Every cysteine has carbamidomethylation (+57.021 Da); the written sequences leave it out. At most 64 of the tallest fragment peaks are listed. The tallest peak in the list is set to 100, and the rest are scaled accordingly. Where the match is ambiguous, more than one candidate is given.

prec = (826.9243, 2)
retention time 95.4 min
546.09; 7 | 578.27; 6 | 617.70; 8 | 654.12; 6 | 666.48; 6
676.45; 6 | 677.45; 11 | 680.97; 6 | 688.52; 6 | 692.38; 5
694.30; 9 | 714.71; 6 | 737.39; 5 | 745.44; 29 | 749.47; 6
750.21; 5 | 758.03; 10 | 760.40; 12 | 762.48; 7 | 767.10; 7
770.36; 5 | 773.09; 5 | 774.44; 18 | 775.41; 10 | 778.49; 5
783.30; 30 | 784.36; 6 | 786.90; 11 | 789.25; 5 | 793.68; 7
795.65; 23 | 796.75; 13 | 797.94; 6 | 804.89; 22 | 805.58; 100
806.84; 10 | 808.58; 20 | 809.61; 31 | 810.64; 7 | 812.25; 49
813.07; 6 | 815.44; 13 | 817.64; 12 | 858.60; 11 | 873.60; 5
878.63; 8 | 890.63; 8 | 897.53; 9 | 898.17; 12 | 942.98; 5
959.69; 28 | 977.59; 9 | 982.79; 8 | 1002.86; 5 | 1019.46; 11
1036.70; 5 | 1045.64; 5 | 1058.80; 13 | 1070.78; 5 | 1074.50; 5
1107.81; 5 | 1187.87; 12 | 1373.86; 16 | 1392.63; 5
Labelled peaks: 617.70 is y5 | 688.52 is y6 +A | 745.44 is y7 +G | 858.60 is y8 +I | 959.69 is y9 +T | 1058.80 is y10 +V | 1187.87 is y11 +E | 1373.86 is y13 +GE | 694.30 is b6 | 795.65 is b7 +T | 1036.70 is b10 +IGA | 676.45 is b6-H2O | 890.63 is b8-H2O | 666.48 is a6 | 796.75 is b7 iso1
Top candidate: (carb)-HVGEEVTIGAWVANK
Estimated probability: 85%
Molecular formula: C73H113N21O23
Intensity explained: 25%
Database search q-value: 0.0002
Observed mass: 1651.834 Da

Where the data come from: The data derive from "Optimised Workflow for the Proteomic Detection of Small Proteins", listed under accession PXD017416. Sample species: Bacillus subtilis subsp. subtilis str. 168. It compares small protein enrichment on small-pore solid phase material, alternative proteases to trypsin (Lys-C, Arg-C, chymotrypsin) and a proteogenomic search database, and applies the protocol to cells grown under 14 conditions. The protein sample was treated with trypsin for digestion. MS/MS fragmentation: CID. Fragment tolerance: 0.5 m/z.